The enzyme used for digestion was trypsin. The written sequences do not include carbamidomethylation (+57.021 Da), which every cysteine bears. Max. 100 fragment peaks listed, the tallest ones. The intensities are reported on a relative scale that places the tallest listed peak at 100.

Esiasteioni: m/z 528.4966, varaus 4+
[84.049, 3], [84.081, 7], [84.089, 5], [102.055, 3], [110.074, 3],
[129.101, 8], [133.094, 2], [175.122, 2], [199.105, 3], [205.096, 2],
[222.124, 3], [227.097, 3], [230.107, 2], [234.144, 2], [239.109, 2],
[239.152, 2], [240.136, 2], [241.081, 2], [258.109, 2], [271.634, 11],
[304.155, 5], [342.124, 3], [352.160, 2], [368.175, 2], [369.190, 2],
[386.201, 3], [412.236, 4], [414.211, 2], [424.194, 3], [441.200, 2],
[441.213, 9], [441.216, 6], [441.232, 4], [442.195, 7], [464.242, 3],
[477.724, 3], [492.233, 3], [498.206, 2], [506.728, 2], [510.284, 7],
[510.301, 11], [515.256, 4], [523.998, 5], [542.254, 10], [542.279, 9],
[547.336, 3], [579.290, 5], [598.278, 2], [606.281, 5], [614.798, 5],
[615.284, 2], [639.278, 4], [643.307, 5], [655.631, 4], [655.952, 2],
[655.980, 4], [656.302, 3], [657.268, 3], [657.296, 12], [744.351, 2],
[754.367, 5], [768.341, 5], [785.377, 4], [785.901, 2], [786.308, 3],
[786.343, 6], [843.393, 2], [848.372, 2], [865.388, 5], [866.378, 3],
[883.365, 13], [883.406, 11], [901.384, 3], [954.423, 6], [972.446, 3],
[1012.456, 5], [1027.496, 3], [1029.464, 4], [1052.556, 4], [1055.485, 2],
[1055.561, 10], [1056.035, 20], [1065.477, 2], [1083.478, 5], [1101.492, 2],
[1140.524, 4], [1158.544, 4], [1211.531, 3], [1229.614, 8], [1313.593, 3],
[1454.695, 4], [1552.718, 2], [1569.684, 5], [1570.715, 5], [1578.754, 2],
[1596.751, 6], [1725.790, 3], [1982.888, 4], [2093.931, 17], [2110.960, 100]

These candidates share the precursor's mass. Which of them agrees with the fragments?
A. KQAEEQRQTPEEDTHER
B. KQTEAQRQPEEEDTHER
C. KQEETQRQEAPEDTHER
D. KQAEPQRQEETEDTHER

C. Matched b and y ions stand at 9 for A, 9 for B, 20 for C and 8 for D.

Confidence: near certain, 99%
Peak labels: 84.08 (Imm-K-NH3), 102.06 (Imm-E), 110.07 (Imm-H), 175.12 (y1+), 239.15 (b2-H2O+), 240.14 (b2-NH3+), 271.63 (y4++), 386.20 (b3+), 414.21 (internal-RQE), 424.19 (y3-NH3+), 441.22 (y3+), 442.20 (y7++), 477.72 (y8++), 515.26 (internal-ETQR), 524.00 (parent-H2O++++), 579.29 (b9++), 598.28 (b5-H2O+), 606.28 (b10-NH3++), 614.80 (b10++), 639.28 (y5-H2O+), 657.30 (y5+), 744.35 (b6+), 768.34 (y6-H2O+), 786.34 (y6+), 865.39 (y7-H2O+), 866.38 (y7-NH3+), 883.41 (y7+), 954.42 (y8+), 1065.48 (y9-H2O+), 1083.48 (y9+), 1140.52 (b9-NH3+), 1211.53 (y10+), 1454.70 (b12+), 1552.72 (b13-NH3+), 1569.68 (b13+), 1578.75 (y13-H2O+), 1596.75 (y13+), 1725.79 (y14+), 1982.89 (y16+)